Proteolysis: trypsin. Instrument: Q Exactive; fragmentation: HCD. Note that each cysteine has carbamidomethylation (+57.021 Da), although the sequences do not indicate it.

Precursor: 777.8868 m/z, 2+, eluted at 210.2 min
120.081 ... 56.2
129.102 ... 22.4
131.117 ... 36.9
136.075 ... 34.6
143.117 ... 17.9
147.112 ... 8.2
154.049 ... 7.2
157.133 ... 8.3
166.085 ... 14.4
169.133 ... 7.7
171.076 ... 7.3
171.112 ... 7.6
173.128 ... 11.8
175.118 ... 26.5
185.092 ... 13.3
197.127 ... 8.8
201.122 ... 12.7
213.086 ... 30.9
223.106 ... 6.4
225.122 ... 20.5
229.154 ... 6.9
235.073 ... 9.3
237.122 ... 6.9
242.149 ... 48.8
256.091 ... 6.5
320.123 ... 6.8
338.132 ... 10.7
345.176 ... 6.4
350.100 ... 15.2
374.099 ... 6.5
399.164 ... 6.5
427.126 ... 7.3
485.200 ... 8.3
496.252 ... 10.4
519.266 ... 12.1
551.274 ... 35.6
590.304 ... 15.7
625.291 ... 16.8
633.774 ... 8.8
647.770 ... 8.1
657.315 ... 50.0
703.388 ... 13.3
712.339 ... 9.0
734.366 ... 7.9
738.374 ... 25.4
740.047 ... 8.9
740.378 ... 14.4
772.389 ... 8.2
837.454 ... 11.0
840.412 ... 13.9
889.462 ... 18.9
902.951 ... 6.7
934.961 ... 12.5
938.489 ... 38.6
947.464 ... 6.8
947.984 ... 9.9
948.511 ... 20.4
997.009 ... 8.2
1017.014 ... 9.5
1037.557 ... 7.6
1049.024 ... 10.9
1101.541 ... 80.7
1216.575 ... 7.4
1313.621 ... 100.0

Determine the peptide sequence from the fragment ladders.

For the precursor at m/z 777.8868 in charge state 2+, the neutral mass is 1553.759 Da.

y ladder, starting at 19.018 for water plus a proton, read from the C-terminus:
y1 175.118: +156.100 = R
y ion 519.266: +344.148 = a stretch of undetermined residues
y ion 590.304: +71.038 = A
y ion 703.388: +113.084 = L/I
y ion 889.462: +186.074 = W
y ion 1101.541: +212.079 = a gap that could be D + P
y ion 1216.575: +115.034 = D
y ion 1313.621: +97.046 = P
The gap from the last y ion to the whole peptide (MH+) is 241.15, which corresponds to a gap that could be L/I + Q

The b ions, taken from the N-terminus, build up from a proton (1.007):
b2 242.149: +241.142 = a gap that could be L/I + Q
b ion 551.274: +309.125 = a stretch of undetermined residues

Joining the ladders at b 551.274 and y 1101.541: 97.04 = P
Joining the ladders at b 551.274 and y 889.462: 115.04 = D

What the steps support is <241.142>PDPDWLA<344.148>R; they leave the rest open. Read L as L or I.

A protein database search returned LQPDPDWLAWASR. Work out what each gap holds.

LQ accounts for the 241.142 gap (calc. 241.143).
WAS accounts for the 344.148 gap (calc. 344.148).
Calculated mass 1553.763 Da; observed 1553.759 Da.

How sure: 0.99
Ion assignments: y1 (175.118), int PD-CO (185.092), int PD (213.086), b2-NH3 (225.122), b2 (242.149), int PDW (399.164), y4 (519.266), b5 (551.274), y5 (590.304), y11^2 (657.315), y6 (703.388), y12-H2O^2 (712.339), y7 (889.462), b8-H2O (947.464), y9 (1101.541), y10 (1216.575), y11 (1313.621)